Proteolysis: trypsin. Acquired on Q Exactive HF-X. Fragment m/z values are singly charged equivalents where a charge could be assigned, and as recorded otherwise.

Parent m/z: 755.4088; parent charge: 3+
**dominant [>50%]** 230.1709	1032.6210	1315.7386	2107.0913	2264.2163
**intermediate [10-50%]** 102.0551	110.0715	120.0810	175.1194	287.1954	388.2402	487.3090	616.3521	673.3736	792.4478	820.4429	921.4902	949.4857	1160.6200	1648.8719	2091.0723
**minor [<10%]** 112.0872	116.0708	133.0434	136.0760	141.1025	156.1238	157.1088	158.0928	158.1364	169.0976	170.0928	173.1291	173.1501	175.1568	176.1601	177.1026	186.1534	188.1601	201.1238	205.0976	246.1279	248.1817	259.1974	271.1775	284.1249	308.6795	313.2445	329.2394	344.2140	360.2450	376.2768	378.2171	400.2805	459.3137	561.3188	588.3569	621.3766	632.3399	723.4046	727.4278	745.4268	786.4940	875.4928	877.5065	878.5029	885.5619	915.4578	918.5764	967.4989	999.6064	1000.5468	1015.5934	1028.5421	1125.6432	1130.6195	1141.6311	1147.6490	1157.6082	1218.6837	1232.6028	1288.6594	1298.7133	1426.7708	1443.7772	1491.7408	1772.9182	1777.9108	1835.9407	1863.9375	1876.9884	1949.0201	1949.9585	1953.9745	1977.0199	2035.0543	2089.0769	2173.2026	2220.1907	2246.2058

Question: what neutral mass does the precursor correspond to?
Neutral mass = 3 × (m/z − 1.00728) = 2263.205 Da.

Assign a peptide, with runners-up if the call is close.
[TMT6plex]-GTVEGFEPADNK[TMT6plex]C[Carbamidomethyl]LLR
Est. probability: 0.99
Other candidates: none

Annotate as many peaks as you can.
2264.2163 → parent
1315.7386 → y9
230.1709 → tag ion
1032.6210 → y6
175.1194 → y1
673.3736 → b5
120.0810 → F immonium
949.4857 → b7
616.3521 → b4
388.2402 → b2
820.4429 → b6
487.3090 → b3
792.4478 → a6
1648.8719 → y12
102.0551 → E immonium
287.1954 → b1
921.4902 → a7
1298.7133 → y9-NH3
1232.6028 → b10
459.3137 → a3
360.2450 → a2
1147.6490 → y7
1015.5934 → y6-NH3
588.3569 → a4
158.0928 → y1-NH3
1863.9375 → b13
1777.9108 → y13
1977.0199 → b14
284.1249 → int PAD
561.3188 → y4
177.1026 → int GF-CO
918.5764 → y5
271.1775 → y2-NH3
112.0872 → R-NH3 immonium
1835.9407 → a13
201.1238 → int TV
141.1025 → int PA-CO
173.1291 → int TV-CO
259.1974 → a1
169.0976 → int PA
1426.7708 → y10-H2O
745.4268 → int NK[TMT6plex]C[Carbamidomethyl]L
205.0976 → int GF
1949.0201 → a14
1876.9884 → y14
1218.6837 → y8
915.4578 → int PADNK[TMT6plex]C[Carbamidomethyl]
632.3399 → int NK[TMT6plex]C[Carbamidomethyl]
157.1088 → y1-H2O
1130.6195 → y7-NH3
133.0434 → C(cam) immonium

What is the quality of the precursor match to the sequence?
Calc. m/z 755.4085, error +0.4 ppm.

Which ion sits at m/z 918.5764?
What appears at m/z 918.5764 is y5, namely the last 5 residues (KCLLR), charge 1+.